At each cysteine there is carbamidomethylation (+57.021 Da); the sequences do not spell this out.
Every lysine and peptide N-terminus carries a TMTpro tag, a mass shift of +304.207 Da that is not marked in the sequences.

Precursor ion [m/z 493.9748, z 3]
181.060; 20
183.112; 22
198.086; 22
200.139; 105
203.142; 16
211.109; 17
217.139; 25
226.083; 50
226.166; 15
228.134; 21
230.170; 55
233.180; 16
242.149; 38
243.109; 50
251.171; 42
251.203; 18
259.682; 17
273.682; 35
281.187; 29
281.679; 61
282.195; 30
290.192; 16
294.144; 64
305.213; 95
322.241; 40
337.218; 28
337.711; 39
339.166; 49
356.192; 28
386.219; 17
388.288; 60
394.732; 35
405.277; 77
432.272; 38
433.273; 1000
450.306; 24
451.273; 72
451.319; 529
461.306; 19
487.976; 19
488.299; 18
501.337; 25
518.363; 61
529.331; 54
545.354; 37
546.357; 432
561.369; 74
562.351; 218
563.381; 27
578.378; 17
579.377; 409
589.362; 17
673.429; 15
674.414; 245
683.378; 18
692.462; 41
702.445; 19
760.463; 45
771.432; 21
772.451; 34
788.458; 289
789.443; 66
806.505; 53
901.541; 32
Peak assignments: b1 (433.273), y1 (451.319), b2 (546.357), y2 (579.377), b4 (788.458), b3 (674.414), y2-NH3 (562.351), int NL-CO (200.139), intact tag (305.213), a1 (405.277), y2-H2O (561.369), y2-NH3++ (281.679), a2 (518.363), b2-NH3 (529.331), y4 (806.505), int QN (243.109), a4 (760.463), y3 (692.462), int IQ (242.149), b5 (901.541), int IQN (356.192), b4-NH3 (771.432), int NL (228.134), p-H2O+++ (487.976), p-NH3+++ (488.299), y2++ (290.192), y1++ (226.166)
Matches: {"QIQNLQK": "very high"}
Formula: C53[13C]14H116N14[15N]4O18 | Precursor mass error: -2.7 ppm | Share of listed intensity explained: 77% | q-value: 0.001 | Order not shown by the fragments: none

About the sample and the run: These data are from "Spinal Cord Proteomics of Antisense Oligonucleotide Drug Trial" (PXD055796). This sample is of Homo sapiens origin. Proteolytic enzyme: trypsin. Fragmentation by HCD; spectra measured on Orbitrap Astral.